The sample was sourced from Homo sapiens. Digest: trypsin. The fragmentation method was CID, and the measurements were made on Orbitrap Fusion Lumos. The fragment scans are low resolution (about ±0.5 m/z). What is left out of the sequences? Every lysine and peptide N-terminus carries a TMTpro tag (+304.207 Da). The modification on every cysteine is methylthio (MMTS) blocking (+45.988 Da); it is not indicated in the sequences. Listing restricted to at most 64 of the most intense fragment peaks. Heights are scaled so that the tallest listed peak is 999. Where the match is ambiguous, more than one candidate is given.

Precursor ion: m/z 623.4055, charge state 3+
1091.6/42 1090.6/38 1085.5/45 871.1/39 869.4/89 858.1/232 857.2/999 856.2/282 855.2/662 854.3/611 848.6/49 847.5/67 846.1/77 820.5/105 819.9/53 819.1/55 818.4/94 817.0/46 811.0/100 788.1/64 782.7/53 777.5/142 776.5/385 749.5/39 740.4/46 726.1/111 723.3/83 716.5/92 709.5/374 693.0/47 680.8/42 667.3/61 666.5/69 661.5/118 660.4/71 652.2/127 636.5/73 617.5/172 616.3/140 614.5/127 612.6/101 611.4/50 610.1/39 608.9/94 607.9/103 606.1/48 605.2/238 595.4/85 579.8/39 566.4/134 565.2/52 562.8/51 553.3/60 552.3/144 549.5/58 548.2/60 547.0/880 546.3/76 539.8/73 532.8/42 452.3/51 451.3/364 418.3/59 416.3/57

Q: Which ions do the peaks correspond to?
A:
418.3 → b1
451.3 → y1
452.3 → y1 iso1
547.0 → b4^2
566.4 → y2
595.4 → b5^2
605.2 → y5^2
617.5 → parent-H2O^3
652.2 → b6^2
660.4 → b3
661.5 → y6^2 or y3-H2O
709.5 → b7^2
726.1 → y7^2
776.5 → y4
777.5 → y4 iso1

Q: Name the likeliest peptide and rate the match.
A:
- LELKPIDK	0.99